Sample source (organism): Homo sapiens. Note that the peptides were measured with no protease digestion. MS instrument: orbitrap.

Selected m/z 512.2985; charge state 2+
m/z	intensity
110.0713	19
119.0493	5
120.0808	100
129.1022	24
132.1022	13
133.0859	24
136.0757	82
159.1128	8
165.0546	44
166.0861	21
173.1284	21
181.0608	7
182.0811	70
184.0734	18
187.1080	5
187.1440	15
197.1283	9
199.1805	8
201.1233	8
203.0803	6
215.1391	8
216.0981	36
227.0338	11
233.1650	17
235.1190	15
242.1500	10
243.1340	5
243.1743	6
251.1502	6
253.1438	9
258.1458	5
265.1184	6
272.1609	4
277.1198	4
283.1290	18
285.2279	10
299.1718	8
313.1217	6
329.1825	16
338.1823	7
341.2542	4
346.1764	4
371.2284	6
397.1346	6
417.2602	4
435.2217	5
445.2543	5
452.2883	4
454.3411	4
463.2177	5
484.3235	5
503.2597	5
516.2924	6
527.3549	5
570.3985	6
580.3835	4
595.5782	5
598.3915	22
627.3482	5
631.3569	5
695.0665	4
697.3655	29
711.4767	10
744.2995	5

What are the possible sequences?
KLVSVALMY [0.99]

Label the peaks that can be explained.
immonium Y at 136.0757, y1 at 182.0811, SVA internal at 258.1458, y2 at 313.1217, b3 at 341.2542, SVAL internal at 371.2284, b5 at 527.3549, a6 at 570.3985, b6-H2O at 580.3835, b6 at 598.3915, b7 at 711.4767